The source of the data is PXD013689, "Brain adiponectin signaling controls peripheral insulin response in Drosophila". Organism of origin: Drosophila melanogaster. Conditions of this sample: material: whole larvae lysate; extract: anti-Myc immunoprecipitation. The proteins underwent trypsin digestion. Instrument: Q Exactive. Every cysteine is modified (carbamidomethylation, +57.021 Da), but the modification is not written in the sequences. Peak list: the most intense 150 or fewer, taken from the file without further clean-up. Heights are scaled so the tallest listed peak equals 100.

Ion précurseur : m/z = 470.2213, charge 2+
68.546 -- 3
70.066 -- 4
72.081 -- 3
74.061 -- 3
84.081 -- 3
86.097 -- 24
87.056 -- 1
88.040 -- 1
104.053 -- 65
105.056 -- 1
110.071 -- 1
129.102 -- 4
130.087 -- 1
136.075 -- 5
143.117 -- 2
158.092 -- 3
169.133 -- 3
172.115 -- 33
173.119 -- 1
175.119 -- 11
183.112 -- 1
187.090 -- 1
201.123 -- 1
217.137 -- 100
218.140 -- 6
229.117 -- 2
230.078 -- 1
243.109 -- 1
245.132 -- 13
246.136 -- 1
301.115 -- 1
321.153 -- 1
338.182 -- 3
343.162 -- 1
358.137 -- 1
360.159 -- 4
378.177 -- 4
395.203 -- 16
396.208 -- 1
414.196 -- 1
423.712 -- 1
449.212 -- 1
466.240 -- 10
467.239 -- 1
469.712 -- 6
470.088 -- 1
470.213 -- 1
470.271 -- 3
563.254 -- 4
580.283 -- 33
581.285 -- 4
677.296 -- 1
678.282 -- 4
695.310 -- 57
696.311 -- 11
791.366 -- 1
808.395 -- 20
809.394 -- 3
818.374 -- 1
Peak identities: 86.10: Imm-L/I, 87.06: Imm-N, 88.04: Imm-D, 104.05: Imm-M, 105.06: Imm-M 13C, 136.08: Imm-Y, 158.09: y1-NH3+, 175.12: y1+, 201.12: LD-CO internal, 217.14: a2+, 218.14: a2+ 13C, 229.12: LD internal, 230.08: DN internal, 243.11: NAG internal, 245.13: b2+, 246.14: b2+ 13C, 301.12: DNA internal, 321.15: y2-NH3+, 338.18: y2+, 343.16: LDN internal, 358.14: DNAG internal, 360.16: b3+, 378.18: y3-NH3+, 395.20: y3+, 396.21: y3+ 13C, 414.20: LDNA internal, 449.21: y4-NH3+, 466.24: y4+, 563.25: y5-NH3+, 580.28: y5+, 581.29: y5+ 13C, 677.30: y6-H2O+, 678.28: y6-NH3+, 695.31: y6+, 696.31: y6+ 13C, 791.37: y7-NH3+, 808.40: y7+, 809.39: y7+ 13C
Sequence: MLDNAGYR (high)
Formula: C39H62N12O13S | Monoisotopic mass: 938.4280 Da | Mass error: +0.0 ppm | Matched intensity: 85% | Bond coverage: 7 of 7 | Residues whose order the peaks leave open: none